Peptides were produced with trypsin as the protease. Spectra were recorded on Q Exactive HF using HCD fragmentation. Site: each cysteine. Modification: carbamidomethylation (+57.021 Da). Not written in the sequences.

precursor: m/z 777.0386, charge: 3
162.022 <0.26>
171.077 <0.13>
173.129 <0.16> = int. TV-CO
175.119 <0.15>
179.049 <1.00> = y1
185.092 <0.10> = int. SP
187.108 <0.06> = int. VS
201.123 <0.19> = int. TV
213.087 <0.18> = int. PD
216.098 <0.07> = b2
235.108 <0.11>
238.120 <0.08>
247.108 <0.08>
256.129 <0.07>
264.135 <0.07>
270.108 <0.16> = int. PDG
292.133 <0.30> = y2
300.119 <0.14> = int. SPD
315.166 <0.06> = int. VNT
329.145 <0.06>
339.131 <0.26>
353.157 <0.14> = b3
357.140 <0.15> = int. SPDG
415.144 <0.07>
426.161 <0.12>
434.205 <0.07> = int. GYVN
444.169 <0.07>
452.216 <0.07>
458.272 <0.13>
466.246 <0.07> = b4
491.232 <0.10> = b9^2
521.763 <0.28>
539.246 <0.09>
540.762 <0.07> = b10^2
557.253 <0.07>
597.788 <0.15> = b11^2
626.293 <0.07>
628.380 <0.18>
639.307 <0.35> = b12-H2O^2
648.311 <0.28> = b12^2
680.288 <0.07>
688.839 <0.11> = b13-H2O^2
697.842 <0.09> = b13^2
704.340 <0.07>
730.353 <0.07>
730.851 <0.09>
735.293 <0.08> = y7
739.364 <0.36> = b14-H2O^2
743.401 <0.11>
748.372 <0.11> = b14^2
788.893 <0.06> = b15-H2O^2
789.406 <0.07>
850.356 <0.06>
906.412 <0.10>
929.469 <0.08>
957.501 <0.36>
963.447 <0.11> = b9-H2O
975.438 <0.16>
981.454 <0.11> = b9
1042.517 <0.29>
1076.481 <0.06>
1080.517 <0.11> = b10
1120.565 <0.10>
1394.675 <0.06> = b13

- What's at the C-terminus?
  Cysteine, written C.

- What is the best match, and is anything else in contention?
  TNHIGHTGYVNTVTVSPDGSLC
Assignment confidence: firm, 99%